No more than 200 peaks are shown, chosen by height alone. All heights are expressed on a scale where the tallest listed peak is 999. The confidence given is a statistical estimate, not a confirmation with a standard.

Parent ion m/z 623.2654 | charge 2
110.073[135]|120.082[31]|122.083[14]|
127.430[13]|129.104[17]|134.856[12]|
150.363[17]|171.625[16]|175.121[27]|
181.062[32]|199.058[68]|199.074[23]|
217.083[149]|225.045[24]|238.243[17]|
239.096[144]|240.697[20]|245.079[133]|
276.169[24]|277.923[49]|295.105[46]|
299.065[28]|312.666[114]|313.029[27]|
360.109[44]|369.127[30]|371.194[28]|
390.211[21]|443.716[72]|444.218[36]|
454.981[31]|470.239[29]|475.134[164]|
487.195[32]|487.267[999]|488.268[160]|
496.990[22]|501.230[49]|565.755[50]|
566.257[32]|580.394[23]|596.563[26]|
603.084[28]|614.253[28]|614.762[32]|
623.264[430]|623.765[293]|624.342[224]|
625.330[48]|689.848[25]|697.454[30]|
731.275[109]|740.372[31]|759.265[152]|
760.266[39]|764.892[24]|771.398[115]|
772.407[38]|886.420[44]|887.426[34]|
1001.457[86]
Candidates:
- DEDDFHPNTR (confident)
Theoretical neutral mass: 1244.5058 Da | Bond coverage: 9 of 9 | Neutral mass: 1244.516 Da | Stretches of unproven order: none
Peak identities: immonium H (110.073) | immonium F (120.082) | y1 (175.121) | a2 (217.083) | b2 (245.079) | y2 (276.169) | y5++ (312.666) | b3 (360.109) | y3 (390.211) | y7++ (443.716) | y7++ 13C (444.218) | y4-NH3 (470.239) | b4 (475.134) | y4 (487.267) | y4 13C (488.268) | y8++ (501.230) | y9++ (565.755) | y9++ 13C (566.257) | prec-H2O++ (614.253) | prec++ (623.264) | prec++ 13C (623.765) | a6 (731.275) | b6 (759.265) | b6 13C (760.266) | y6 (771.398) | y6 13C (772.407) | y7 (886.420) | y7 13C (887.426) | y8 (1001.457)

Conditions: Sampled organism(s): Homo sapiens. For these spectra the fragmentation method was HCD.